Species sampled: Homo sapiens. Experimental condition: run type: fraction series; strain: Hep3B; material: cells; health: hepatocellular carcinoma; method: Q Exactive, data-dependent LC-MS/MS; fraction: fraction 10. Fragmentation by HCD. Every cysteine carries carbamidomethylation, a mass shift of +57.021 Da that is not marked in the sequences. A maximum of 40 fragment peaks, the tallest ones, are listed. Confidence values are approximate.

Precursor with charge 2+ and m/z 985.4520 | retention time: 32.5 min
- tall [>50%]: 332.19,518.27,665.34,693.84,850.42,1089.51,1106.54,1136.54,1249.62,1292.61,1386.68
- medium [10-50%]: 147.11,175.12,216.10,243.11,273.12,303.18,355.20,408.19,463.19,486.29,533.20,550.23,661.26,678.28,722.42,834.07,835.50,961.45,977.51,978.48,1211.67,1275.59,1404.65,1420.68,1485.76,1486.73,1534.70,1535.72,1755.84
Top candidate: SQGYNQWQQGQFWGQK 99%
Theoretical neutral mass: 1968.8867 Da; Precursor neutral mass: 1968.889 Da
Matched peaks: y1 = 147.11, y3 = 332.19, y4 = 518.27, y5 = 665.34, y7 = 850.42, y8 = 978.48, y9 = 1106.54, y10 = 1292.61, y11 = 1420.68, y12 = 1534.70, b2 = 216.10, b3 = 273.12, b5 = 550.23, b6 = 678.28, y8-NH3 = 961.45, y9-NH3 = 1089.51, y10-NH3 = 1275.59, b5-NH3 = 533.20, b6-NH3 = 661.26, internal-NQ = 243.11, internal-QGYN = 463.19
Likely co-fragmented peptide: LASTLVHLGEYQAAVDGAR/2 at m/z 986.02, with y1 = 175.12, y3 = 303.18, b5 = 486.29, b7 = 722.42, b8 = 835.50, y11 = 1136.54, y12 = 1249.62, y13 = 1386.68